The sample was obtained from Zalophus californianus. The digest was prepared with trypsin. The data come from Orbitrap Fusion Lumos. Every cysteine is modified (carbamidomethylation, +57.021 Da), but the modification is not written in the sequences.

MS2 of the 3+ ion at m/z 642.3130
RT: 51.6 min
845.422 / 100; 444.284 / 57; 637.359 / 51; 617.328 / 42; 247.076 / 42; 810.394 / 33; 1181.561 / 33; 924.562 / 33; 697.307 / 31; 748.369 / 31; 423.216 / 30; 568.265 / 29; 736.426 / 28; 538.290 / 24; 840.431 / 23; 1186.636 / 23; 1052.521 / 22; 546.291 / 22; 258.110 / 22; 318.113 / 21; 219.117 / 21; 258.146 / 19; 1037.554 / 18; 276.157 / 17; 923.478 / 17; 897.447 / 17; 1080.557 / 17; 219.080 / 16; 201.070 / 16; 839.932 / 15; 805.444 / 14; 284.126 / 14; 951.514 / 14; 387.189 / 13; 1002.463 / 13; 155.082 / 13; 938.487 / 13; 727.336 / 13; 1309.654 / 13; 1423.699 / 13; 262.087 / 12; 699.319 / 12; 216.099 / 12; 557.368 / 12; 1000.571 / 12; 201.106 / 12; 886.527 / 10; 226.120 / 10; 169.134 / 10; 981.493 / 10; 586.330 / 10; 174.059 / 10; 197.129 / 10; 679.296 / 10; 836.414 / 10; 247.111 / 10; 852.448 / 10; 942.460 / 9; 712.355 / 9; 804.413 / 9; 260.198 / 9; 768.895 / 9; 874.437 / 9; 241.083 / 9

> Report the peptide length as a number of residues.
16 residues.

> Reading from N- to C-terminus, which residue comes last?
Lysine, symbol K.

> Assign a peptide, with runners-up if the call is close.
MDAALNKEELLEYEEK (very high, 99%)

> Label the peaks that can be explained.
219.08 a2+; 247.08 b2+; 258.11 internal DAA; 258.15 y2-H2O+; 276.16 y2+; 318.11 b3+; 387.19 y3-H2O+; 568.27 y4+; 679.30 y5-H2O+; 697.31 y5+; 712.36 y11++; 768.90 y12++; 804.41 y13++; 810.39 y6+; 839.93 y14++; 840.43 y14++ isotope; 897.45 y15++; 923.48 y7+; 1002.46 b9+; 1052.52 y8+; 1181.56 y9+; 1309.65 y10+; 1423.70 y11+
Likely interfering peptide: VPPTLEVSQEPMAGDQVK, charge 3, m/z 642.33; its peaks: 197.13 b2+; 546.29 y5+; 617.33 y6+; 637.36 b6+; 736.43 b7+; 748.37 y7+; 845.42 y8+; 951.51 b9+; 1080.56 b10+